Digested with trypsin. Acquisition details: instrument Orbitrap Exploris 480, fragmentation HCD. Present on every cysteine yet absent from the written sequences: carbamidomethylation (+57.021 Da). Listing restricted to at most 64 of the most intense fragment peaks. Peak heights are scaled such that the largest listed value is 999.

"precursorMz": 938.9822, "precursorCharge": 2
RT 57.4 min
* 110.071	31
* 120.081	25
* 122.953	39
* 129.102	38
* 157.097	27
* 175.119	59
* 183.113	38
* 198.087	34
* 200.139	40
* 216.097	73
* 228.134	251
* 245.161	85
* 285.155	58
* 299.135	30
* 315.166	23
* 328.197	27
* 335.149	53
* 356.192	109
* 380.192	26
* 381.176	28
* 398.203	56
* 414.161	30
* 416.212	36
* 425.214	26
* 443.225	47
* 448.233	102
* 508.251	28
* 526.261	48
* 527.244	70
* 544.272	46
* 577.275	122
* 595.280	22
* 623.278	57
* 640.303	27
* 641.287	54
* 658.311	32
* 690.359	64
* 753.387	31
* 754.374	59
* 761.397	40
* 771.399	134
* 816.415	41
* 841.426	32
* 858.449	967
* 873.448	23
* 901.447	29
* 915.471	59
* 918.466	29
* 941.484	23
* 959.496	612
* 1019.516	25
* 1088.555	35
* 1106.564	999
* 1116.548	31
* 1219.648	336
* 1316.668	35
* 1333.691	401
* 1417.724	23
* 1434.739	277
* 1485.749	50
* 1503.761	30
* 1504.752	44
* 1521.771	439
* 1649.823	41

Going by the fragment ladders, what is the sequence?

Neutral precursor mass: 1875.950 Da, from m/z 938.9822 at charge 2+.

The y ions, taken from the C-terminus, build up from water plus a proton (19.018):
y1 175.119: +156.101 = R
y2 335.149: +160.030 = C(+57.02)
y3 448.233: +113.084 = L/I
y4 577.275: +129.042 = E
y5 690.359: +113.084 = L/I
y6 761.397: +71.038 = A
y7 858.449: +97.052 = P
y8 959.496: +101.047 = T
y9 1106.564: +147.068 = F
y10 1219.648: +113.084 = L/I
y11 1333.691: +114.043 = N
y12 1434.739: +101.048 = T
y13 1521.771: +87.032 = S
y14 1649.823: +128.052 = Q
Step from the last y ion to MH+: 227.13 = possibly A + R, or L/I + N, or Q + V (order not shown)

b series read N-terminus first; origin at a proton (1.007):
b ion 228.134: +227.127 = possibly A + R, or L/I + N, or Q + V (order not shown)
b ion 356.192: +128.058 = Q
b ion 443.225: +87.033 = S
b ion 544.272: +101.047 = T
b ion 658.311: +114.039 = N
b ion 771.399: +113.088 = L/I
b ion 918.466: +147.067 = F
b ion 1019.516: +101.050 = T

The steps fix <gap 227.127>QSTNLFTPALELCR, where a mass stands for residues that they leave open. Read L as L or I.

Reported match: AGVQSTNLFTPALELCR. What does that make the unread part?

227.127 Da is AGV, whose residues add up to 227.127.
Peptide mass: 1875.951 Da (calculated).

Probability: 99%
Annotation: 120.08 -> imm. F; 129.10 -> internal GV-CO; 157.10 -> internal GV; 175.12 -> y1; 198.09 -> internal QS-H2O; 200.14 -> a3; 216.10 -> internal QS; 228.13 -> b3; 285.16 -> internal GVQ; 315.17 -> internal VQS; 328.20 -> a4; 335.15 -> y2; 356.19 -> b4; 416.21 -> internal VQST; 425.21 -> b5-H2O; 443.23 -> b5; 448.23 -> y3; 526.26 -> b6-H2O; 527.24 -> b6-NH3; 544.27 -> b6; 577.28 -> y4; 640.30 -> b7-H2O; 641.29 -> b7-NH3; 658.31 -> b7; 690.36 -> y5; 753.39 -> b8-H2O; 754.37 -> b8-NH3; 761.40 -> y6; 771.40 -> b8; 816.42 -> y14-H2O(2+); 841.43 -> y7-NH3; 858.45 -> y7; 901.45 -> b9-NH3; 918.47 -> b9; 941.48 -> y8-H2O; 959.50 -> y8; 1019.52 -> b10; 1088.56 -> y9-H2O; 1106.56 -> y9; 1219.65 -> y10; 1316.67 -> y11-NH3; 1333.69 -> y11; 1417.72 -> y12-NH3; 1434.74 -> y12; 1503.76 -> y13-H2O; 1504.75 -> y13-NH3; 1521.77 -> y13; 1649.82 -> y14